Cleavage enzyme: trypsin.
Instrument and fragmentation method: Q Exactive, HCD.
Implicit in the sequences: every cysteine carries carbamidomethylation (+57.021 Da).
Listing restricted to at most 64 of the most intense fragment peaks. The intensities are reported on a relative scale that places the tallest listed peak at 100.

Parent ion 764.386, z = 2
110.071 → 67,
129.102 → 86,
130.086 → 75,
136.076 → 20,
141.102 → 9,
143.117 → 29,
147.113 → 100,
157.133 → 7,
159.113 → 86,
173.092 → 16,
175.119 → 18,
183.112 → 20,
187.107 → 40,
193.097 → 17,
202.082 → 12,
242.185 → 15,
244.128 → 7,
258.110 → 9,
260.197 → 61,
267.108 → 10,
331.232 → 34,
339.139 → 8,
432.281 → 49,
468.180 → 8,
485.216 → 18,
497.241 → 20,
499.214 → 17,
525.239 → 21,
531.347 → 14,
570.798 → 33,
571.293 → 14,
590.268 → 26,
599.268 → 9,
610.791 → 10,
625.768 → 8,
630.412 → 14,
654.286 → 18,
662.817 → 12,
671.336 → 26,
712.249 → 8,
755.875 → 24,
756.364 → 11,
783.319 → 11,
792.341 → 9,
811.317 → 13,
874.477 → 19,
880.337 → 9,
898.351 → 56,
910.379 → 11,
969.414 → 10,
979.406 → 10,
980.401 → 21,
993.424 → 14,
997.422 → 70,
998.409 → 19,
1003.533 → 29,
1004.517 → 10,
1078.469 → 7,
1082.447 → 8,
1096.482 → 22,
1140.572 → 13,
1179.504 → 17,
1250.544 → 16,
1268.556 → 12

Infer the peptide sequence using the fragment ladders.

The precursor appears at m/z 764.386 with charge 2+; its neutral mass is 1526.757 Da.

In the y series, reading runs from the C-terminus and begins at water plus a proton (19.018):
y1 147.113: +128.095 = K
y2 260.197: +113.084 = L/I
y3 331.232: +71.035 = A
y4 432.281: +101.049 = T
y5 531.347: +99.066 = V
y6 630.412: +99.065 = V
y8 874.477: +244.065 = maybe D + E; order not shown
y9 1003.533: +129.056 = E
y10 1140.572: +137.039 = H
Final y -> MH+: 387.19 = a gap, not read here

b ladder from the N-terminus, baseline proton = 1.007:
b2 187.107: +186.100 = maybe S + V; order not shown
b(n) 525.239: +338.132 = a gap, not read here
b(n) 654.286: +129.047 = E
b(n) 783.319: +129.033 = E
b(n) 898.351: +115.032 = D
b(n) 997.422: +99.071 = V
b(n) 1096.482: +99.060 = V
b(n) 1268.556: +172.074 = maybe A + T; order not shown
Last b ion to MH+ minus water: 241.20 = maybe K + L/I; order not shown

Between the cleavages of b 187.107 and y 1140.572, by the precursor mass: 201.09 = maybe N + S; order not shown

These steps get as far as (186.100 Da)(201.09 Da)HEEDVVTALK, leaving the gaps open. Any L could be I.

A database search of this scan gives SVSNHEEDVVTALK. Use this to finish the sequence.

SV weighs 186.100, for the gap of 186.100.
SN weighs 201.075, for the gap of 201.09.
The peptide's calculated mass is 1526.758 Da.

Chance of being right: 0.99
Fragment assignments: 110.071 [imm. H]; 129.102 [y1-18]; 130.086 [y1-17]; 147.113 [y1]; 159.113 [a2]; 173.092 [int(TA)]; 187.107 [b2]; 202.082 [int(SN)]; 242.185 [y2-18]; 260.197 [y2]; 267.108 [int(HE)]; 331.232 [y3]; 339.139 [int(SNH)]; 432.281 [y4]; 468.180 [int(SNHE)]; 499.214 [b9^2+]; 525.239 [b5]; 531.347 [y5]; 570.798 [y10^2+]; 590.268 [b11-18^2+]; 599.268 [b11^2+]; 630.412 [y6]; 654.286 [b6]; 662.817 [y12-17^2+]; 671.336 [y12^2+]; 755.875 [p-17^2+]; 783.319 [b7]; 874.477 [y8]; 880.337 [b8-18]; 898.351 [b8]; 979.406 [b9-18]; 980.401 [b9-17]; 997.422 [b9]; 1003.533 [y9]; 1078.469 [b10-18]; 1096.482 [b10]; 1140.572 [y10]; 1179.504 [b11-18]; 1250.544 [b12-18]; 1268.556 [b12]